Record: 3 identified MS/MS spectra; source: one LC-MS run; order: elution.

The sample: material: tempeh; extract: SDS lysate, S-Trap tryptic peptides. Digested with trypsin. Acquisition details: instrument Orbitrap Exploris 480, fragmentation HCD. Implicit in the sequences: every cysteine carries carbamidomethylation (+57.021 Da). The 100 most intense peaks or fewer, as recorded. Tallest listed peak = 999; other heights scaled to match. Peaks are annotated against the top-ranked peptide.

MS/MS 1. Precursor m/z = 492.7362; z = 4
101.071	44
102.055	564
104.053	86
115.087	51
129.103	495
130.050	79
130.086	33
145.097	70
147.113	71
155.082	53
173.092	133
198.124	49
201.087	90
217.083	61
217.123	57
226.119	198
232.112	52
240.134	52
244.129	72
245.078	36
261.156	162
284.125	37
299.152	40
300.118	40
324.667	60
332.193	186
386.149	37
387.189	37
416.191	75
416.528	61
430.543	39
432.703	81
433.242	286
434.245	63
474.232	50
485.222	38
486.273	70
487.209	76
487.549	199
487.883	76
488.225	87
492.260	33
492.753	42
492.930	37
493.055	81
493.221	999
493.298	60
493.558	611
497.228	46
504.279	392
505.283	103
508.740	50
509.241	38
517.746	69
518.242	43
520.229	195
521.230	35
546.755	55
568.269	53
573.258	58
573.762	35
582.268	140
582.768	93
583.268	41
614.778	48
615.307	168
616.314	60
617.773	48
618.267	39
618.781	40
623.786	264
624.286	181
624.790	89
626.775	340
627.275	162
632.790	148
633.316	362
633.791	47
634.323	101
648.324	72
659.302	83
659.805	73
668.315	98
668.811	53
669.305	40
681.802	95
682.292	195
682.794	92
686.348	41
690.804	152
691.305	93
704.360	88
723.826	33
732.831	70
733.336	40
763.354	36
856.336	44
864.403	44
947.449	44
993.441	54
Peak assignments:
  102.055 imm(E)
  129.103 y1-H2O
  504.279 y5
  633.316 y6
  433.242 y4
  623.786 b11-H2O++
  332.193 y3
  624.286 b11-H2O++ isotope
  615.307 y6-H2O
  261.156 y2
  632.790 b11++
  582.268 b10++
  173.092 int(TA)
  505.283 y5 isotope
  634.323 y6 isotope
  668.315 b12++
  582.768 b10++ isotope
  201.087 int(AE)
  624.790 b11-H2O++ 2nd isotope
  704.360 y7
  104.053 imm(M)
  659.302 b12-H2O++
  659.805 b12-H2O++ isotope
  244.129 y2-NH3
  147.113 y1
  732.831 b13++
  486.273 y5-H2O
  145.097 int(TA-CO)
  517.746 b9++
  434.245 y4 isotope
  217.083 int(SE)
  616.314 y6-H2O isotope
  573.258 b10-H2O++
  217.123 y4++
  546.755 y11++
  668.811 b12++ isotope
  155.082 int(TA-H2O)
  240.134 b2-H2O
  474.232 b8++
  508.740 b9-H2O++
  947.449 b8
  686.348 y7-H2O
  583.268 b10++ 2nd isotope
  733.336 b13++ isotope
  509.241 b9-H2O++ isotope
  387.189 b3
  573.762 b10-H2O++ isotope
  130.086 y1-NH3
  723.826 b13-H2O++
Best hit: KEETKEMASETAEATANK
Estimated confidence: 99%
Alternatives: none found
Bond coverage: 12 of 17

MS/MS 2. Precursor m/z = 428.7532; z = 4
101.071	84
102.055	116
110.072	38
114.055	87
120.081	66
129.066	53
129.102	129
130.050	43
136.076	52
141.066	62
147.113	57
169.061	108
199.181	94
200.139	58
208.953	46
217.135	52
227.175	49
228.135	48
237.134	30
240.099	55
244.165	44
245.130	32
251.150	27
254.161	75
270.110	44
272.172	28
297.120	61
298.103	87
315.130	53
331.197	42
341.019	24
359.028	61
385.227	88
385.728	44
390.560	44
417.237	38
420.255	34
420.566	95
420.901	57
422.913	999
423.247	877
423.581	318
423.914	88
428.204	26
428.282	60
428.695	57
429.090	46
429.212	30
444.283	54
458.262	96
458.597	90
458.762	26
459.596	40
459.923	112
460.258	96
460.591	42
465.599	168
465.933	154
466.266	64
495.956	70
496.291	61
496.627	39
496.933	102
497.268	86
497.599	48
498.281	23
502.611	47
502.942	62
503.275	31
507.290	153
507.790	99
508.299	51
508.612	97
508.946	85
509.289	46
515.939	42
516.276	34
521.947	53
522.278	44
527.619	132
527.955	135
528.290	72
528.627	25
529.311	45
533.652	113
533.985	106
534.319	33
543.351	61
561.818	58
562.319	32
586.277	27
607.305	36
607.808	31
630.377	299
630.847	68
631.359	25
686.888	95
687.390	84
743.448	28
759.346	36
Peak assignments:
  129.102 y1-H2O
  533.652 y14+++
  533.985 y14+++ isotope
  458.262 y12+++
  420.566 y11+++
  686.888 y12++
  458.597 y12+++ isotope
  114.055 b1
  687.390 y12++ isotope
  495.956 y13+++
  120.081 imm(F)
  496.291 y13+++ isotope
  561.818 y10++
  147.113 y1
  420.901 y11+++ isotope
  496.627 y13+++ 2nd isotope
  110.072 imm(H)
  534.319 y14+++ 2nd isotope
  562.319 y10++ isotope
Best hit: [+42.0106]-ALILHATKTNKNAFK
Estimated confidence: 98%
Alternatives: none found
Bond coverage: 6 of 14

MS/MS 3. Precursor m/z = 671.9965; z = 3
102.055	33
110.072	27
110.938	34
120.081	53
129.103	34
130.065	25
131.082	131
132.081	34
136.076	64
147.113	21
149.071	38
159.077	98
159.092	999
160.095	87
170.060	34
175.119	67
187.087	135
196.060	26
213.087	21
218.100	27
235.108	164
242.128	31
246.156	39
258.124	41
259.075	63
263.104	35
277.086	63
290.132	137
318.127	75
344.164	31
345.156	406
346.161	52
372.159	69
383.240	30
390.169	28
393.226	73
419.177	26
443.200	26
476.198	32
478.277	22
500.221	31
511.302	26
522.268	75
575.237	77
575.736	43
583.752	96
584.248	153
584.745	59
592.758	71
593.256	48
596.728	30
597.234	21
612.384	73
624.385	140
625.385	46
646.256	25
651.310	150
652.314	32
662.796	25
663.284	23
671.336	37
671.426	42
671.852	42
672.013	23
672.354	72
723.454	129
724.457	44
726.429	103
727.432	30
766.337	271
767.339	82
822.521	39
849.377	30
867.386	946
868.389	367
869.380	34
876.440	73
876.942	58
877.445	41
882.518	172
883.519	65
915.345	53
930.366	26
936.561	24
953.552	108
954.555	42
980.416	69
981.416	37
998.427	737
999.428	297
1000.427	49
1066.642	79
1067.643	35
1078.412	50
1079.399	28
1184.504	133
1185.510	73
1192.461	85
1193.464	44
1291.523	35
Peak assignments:
  235.108 a2
  624.385 y5
  723.454 y6
  1192.461 b10
  876.440 y15++
  136.076 imm(Y)
  876.942 y15++ isotope
  120.081 imm(F)
  915.345 b8
  1078.412 b9
  625.385 y5 isotope
  724.457 y6 isotope
  1193.464 b10 isotope
  877.445 y15++ 2nd isotope
  822.521 y7
  1291.523 b11
  263.104 b2
  129.103 y1-H2O
  102.055 imm(E)
  596.728 b10++
  383.240 y3
  110.072 imm(H)
  511.302 y4
  646.256 b11++
  936.561 y8
  597.234 b10++ isotope
  147.113 y1
Best hit: DFGEEHEAYNVVLQHVK
Estimated confidence: 99%
Alternatives: none found
Bond coverage: 9 of 16
Likely also present: SAWMTDEEFAR (2+), giving b2 159.077, y1 175.119, y2 246.156, b3 345.156, y3 393.226, b4 476.198, y4 522.268, y5 651.310, y6 766.337, y7 867.386, y8 998.427, y9 1184.504